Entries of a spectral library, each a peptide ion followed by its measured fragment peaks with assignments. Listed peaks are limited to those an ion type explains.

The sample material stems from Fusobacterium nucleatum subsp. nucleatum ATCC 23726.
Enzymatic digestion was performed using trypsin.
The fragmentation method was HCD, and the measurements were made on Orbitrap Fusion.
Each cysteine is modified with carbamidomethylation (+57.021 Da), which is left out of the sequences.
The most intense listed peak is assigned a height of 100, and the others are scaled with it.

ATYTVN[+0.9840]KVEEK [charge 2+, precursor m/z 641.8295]
peak 136.076 I=100 imm(Y)
peak 947.506 I=44 y8
peak 237.124 I=38 int. TY-CO
peak 129.102 I=36 y1-H2O
peak 846.458 I=29 y7
peak 747.390 I=29 y6
peak 147.113 I=24 y1
peak 145.097 I=24 a2
peak 173.092 I=21 b2
peak 318.145 I=21 b3-H2O
peak 276.156 I=20 y2
peak 258.145 I=19 y2-H2O
peak 632.362 I=19 y5
peak 1110.565 I=18 y9
peak 130.086 I=18 y1-NH3
peak 265.119 I=18 int. TY
peak 504.267 I=13 y4
peak 247.108 I=12 int. TY-H2O
peak 419.193 I=12 b4-H2O
peak 244.129 I=11 int. N[+0.9840]K
peak 555.790 I=11 y9++
peak 387.188 I=10 y3-H2O
peak 405.199 I=9 y3
peak 474.256 I=9 y8++
peak 633.311 I=8 precursor-NH3++
ID confidence: 0.99